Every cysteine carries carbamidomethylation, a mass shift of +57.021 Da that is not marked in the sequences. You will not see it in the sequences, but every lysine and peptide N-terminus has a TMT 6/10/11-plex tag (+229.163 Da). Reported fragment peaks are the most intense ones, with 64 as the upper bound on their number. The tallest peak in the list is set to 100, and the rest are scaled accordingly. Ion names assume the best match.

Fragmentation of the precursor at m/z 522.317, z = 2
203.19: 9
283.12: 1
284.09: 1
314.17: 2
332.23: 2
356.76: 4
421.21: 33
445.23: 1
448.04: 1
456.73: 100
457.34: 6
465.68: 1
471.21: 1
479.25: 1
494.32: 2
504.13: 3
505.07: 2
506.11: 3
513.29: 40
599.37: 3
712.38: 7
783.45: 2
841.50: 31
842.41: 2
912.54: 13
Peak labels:
203.19: y2 +AL
332.23: y3 +E
599.37: b3 +LQQ
712.38: b4 +L
841.50: b5 +E
912.54: b6 +A
513.29: precursor-18^2
842.41: b5 13C
Match: LQQLEAL
Assignment confidence: 0.98
Modified residues: only the fixed ones | Formula: C44[13C]4H83N10[15N]O14 | Monoisotopic mass: 1042.6226 Da | Share of listed intensity explained: 39% | Cleavages seen: 4 of 6 | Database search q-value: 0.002 | Specificity: one end was not made by the enzyme

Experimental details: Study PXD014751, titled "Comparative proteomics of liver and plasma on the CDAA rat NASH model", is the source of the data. The sample originates from Rattus norvegicus. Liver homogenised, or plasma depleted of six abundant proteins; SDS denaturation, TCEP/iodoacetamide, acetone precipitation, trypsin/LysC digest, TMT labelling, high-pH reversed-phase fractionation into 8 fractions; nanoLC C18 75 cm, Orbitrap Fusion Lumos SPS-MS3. Sample details: strain: Han Wistar (RjHan:WI); time: 12 weeks on diet; diet: CDAA and CSAA animals mixed in one TMT plex. The digest was prepared with trypsin. Fragmentation by CID; spectra measured on Orbitrap Fusion Lumos. The fragment scans are low resolution (about ±0.5 m/z).